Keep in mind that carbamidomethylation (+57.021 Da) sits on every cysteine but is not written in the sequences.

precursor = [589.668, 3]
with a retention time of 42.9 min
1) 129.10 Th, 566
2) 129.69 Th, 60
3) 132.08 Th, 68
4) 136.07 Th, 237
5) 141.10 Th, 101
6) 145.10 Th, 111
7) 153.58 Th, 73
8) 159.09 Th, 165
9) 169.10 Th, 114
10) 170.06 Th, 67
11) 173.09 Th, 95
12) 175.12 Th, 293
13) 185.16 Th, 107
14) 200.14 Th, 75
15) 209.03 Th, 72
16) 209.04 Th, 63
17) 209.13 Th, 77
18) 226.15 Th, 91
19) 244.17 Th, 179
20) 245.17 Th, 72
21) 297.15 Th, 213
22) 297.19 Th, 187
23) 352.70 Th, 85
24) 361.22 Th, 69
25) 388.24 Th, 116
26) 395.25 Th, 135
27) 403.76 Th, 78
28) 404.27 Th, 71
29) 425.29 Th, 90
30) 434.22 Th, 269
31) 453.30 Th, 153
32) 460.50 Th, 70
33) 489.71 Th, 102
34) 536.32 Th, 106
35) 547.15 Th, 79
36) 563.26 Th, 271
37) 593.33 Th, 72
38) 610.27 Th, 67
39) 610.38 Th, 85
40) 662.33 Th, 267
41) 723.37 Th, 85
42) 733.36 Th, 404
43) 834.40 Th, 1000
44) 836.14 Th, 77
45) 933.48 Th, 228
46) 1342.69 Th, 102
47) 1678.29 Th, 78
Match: KPAKPAQLVTAVEMGAR
Confidence: almost certain, 99%
Mods: none; Chemical formula: C77H135N23O22S; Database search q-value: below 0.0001; Source protein: Type 2 DNA topoisomerase 6 subunit B (top6B, A0A0K2GCK6); Protein positions: 30-46; Protein's organism: Nitrospira moscoviensis; Measured neutral mass: 1765.982 Da; Residues the ladder does not order: K1-P2, P5-Q7, M14-A16
Peak assignments: internal PA-CO 141.10, internal TA-CO 145.10, internal PA 169.10, internal TA 173.09, y1 175.12, internal AK 200.14, b2-NH3 209.13, b2 226.15, internal PAQ 297.15, b3 297.19, b7-NH3++ 352.70, b7++ 361.22, b4 425.29, y4 434.22, y5 563.26, y6 662.33, y7 733.36, y8 834.40, y9 933.48

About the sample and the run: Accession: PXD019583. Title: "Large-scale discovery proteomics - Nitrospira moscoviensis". The biological source of the sample is Nitrospira moscoviensis. The protein sample was treated with trypsin for digestion. Tandem mass spectra were obtained on Q Exactive.